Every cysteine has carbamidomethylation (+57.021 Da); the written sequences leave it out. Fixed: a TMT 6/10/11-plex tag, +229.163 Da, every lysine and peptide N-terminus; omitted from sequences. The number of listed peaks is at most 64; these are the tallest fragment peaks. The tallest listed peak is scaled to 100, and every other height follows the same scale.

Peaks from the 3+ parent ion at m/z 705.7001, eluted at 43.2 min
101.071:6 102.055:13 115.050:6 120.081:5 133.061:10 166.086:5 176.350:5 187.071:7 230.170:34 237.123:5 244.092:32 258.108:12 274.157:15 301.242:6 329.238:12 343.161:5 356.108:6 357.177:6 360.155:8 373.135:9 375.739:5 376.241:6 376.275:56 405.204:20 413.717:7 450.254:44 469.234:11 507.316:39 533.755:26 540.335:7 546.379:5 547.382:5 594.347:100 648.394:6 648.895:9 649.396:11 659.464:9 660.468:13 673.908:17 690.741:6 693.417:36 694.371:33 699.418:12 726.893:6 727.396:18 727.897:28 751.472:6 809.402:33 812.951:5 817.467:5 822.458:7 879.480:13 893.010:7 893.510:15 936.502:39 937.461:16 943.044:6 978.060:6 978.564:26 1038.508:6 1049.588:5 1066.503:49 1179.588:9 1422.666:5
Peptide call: GYPFDQEIGGEVSMK
Confidence: firm
Modified residues: only the fixed ones
Elemental formula: C89[13C]8H149N19[15N]2O29S
Theoretical neutral mass: 2114.0760 Da
Cleavages seen: 12 of 14
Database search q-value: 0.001
Protein: Uncharacterized protein (DQK91_02230, A0A6P1ZN31)
Location: 50-64
Measured neutral mass: 2114.078 Da
Order not fixed by the main ion series: G1-Y2, P3-F4
Fragment ions: 376.275 y1, 507.316 y2, 594.347 y3, 693.417 y4, 822.458 y5, 879.480 y6, 936.502 y7, 1049.588 y8, 450.254 b2, 694.371 b4, 809.402 b5, 937.461 b6, 1066.503 b7, 1179.588 b8, 1422.666 b11, 1038.508 a7, 115.050 int. GG, 187.071 int. GE, 244.092 int. DQ, 258.108 int. QE, 343.161 int. GGEV, 357.177 int. EIGG, 360.155 int. PFD, 373.135 int. DQE, 101.071 Q immonium, 102.055 E immonium, 120.081 F immonium, 230.170 tag ion

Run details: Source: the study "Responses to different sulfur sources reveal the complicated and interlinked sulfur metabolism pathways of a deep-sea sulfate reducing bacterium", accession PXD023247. The sample material stems from Oceanidesulfovibrio marinus. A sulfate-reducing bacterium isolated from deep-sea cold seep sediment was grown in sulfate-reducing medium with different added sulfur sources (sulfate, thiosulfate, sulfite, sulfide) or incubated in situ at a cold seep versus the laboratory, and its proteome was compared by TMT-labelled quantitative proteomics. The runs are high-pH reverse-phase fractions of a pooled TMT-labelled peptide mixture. Proteolysis was carried out with trypsin. Acquisition details: instrument Q Exactive Plus, fragmentation HCD.